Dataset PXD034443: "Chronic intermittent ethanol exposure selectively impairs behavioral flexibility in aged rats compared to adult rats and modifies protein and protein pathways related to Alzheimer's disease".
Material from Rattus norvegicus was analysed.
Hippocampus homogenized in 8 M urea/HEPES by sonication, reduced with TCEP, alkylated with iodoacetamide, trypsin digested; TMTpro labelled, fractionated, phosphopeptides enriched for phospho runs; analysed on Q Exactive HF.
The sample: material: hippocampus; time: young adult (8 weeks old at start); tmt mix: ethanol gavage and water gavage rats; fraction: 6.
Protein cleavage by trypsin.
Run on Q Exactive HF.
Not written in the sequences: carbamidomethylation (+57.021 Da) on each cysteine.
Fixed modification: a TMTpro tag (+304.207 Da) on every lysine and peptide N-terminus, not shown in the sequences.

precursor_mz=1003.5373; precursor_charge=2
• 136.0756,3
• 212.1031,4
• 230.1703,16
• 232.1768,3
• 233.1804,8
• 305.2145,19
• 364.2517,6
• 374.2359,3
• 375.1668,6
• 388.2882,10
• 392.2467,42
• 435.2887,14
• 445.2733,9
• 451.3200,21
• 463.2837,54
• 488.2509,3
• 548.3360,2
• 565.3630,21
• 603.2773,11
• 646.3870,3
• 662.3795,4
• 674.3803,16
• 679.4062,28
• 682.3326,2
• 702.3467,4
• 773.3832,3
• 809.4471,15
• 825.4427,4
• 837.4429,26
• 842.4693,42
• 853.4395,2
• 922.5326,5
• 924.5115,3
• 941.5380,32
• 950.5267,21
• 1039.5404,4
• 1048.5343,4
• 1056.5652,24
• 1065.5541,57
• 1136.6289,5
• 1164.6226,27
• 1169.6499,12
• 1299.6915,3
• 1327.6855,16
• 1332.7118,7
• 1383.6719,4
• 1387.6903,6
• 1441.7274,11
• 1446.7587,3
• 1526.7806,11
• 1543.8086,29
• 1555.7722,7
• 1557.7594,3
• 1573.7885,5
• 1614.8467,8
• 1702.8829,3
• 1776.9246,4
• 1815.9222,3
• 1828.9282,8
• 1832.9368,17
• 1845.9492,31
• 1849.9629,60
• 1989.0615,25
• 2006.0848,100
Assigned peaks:
imm Y	136.08
int PN	212.10
tag ion	305.21
a1	364.25
int PNY	375.17
b1	392.25
a2	435.29
b2-H2O	445.27
y1	451.32
b2	463.28
int PNYL	488.25
y2-NH3	548.34
y2	565.36
int PNYLD	603.28
a4	646.39
y3-NH3	662.38
b4	674.38
y3	679.41
int PNYLDV	702.35
a5	809.45
y4-NH3	825.44
b5	837.44
y4	842.47
a6	922.53
y5-NH3	924.51
y5	941.54
b6	950.53
y6-NH3	1039.54
b7-NH3	1048.53
y6	1056.57
b7	1065.55
a8	1136.63
b8	1164.62
y7	1169.65
a9	1299.69
b9	1327.69
y8	1332.71
b10	1441.73
y9	1446.76
y10-NH3	1526.78
y10	1543.81
b11	1555.77
y11	1614.85
p	2006.08
Possible sequences:
1) SAPNYLDVYNNK	0.90
Precursor mass error: -8.2 ppm | Explained intensity: 77% | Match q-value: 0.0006 | Specificity: one end was not made by the enzyme | Order taken from the database: none